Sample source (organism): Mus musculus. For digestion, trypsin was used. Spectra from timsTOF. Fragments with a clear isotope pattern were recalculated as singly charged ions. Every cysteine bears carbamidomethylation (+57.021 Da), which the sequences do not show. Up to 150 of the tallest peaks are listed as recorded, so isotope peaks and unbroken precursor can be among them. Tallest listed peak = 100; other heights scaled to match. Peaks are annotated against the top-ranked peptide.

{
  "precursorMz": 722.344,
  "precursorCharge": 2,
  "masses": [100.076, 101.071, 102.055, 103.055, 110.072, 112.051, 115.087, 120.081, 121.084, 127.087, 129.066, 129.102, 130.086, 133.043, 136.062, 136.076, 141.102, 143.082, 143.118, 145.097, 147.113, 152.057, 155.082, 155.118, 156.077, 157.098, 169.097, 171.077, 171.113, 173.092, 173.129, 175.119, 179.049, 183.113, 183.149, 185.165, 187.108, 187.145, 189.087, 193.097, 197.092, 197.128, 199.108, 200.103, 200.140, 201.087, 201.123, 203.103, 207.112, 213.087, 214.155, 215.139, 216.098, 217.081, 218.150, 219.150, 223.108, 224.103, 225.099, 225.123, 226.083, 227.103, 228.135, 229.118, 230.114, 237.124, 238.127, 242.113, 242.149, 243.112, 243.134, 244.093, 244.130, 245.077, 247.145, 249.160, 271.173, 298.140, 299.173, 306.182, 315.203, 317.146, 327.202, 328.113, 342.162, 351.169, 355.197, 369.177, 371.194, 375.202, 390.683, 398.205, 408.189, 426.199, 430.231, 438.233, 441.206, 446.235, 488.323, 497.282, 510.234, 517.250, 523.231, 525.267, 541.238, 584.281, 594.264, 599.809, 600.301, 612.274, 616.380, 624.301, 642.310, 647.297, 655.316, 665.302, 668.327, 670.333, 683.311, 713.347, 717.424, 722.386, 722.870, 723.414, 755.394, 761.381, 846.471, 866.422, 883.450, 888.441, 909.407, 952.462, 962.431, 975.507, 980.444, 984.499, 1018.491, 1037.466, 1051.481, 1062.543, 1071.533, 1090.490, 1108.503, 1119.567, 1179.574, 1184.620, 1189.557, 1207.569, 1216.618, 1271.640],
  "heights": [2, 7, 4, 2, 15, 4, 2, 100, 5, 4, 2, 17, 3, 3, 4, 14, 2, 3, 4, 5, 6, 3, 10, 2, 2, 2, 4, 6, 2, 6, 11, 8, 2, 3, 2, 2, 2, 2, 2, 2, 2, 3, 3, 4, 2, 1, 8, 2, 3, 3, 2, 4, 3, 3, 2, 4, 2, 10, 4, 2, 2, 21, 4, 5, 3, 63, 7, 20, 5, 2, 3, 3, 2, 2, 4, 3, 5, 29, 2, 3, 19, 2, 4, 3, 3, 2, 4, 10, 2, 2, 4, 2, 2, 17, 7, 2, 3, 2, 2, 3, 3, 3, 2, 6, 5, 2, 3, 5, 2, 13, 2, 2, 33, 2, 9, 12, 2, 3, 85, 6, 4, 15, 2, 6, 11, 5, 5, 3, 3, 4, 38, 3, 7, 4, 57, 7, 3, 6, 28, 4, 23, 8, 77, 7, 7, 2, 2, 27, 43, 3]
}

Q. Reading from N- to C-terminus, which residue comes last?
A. Alanine, i.e. A.

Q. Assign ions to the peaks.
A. {"101.071": "int(AG-CO)", "102.055": "imm(E)", "110.072": "imm(H)", "115.087": "int(AA-CO)", "120.081": "imm(F)", "121.084": "imm(F)+i", "129.066": "int(AG)", "129.102": "int(GV-CO)", "141.102": "int(AP-CO)", "143.082": "int(AA)", "157.098": "int(GV)", "169.097": "int(AP)", "171.077": "int(TS-H2O)", "173.092": "int(EA-CO)", "189.087": "int(TS)", "199.108": "int(PE-CO)", "200.103": "int(AAG)", "201.087": "int(EA)", "219.150": "int(VF-CO)", "225.099": "b2", "227.103": "int(PE)", "228.135": "int(AGV)", "230.114": "int(SAA)", "237.124": "y2", "238.127": "y2+i", "247.145": "int(VF)", "298.140": "int(APE)", "299.173": "int(AAGV)", "317.146": "int(GTSA)", "342.162": "b8^2", "369.177": "int(AAPE)", "375.202": "y4-H2O", "390.683": "b9^2", "426.199": "int(PEAAG)", "523.231": "b6-H2O", "525.267": "int(PEAAGV)", "541.238": "b6", "584.281": "a7", "594.264": "b7-H2O", "612.274": "b7", "655.316": "a8", "665.302": "b8-H2O", "683.311": "b8", "713.347": "precursor-H2O^2", "761.381": "y8", "909.407": "b10", "962.431": "b11-H2O", "980.444": "b11", "1051.481": "b12", "1090.490": "b13-H2O", "1108.503": "b13", "1179.574": "a14", "1189.557": "b14-H2O", "1207.569": "b14"}

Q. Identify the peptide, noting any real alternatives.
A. HSGTSAAAPEAAGVFA, probability 0.99

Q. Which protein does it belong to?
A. Neuroendocrine convertase 2 (Pcsk2, P21661), residues 379 to 394.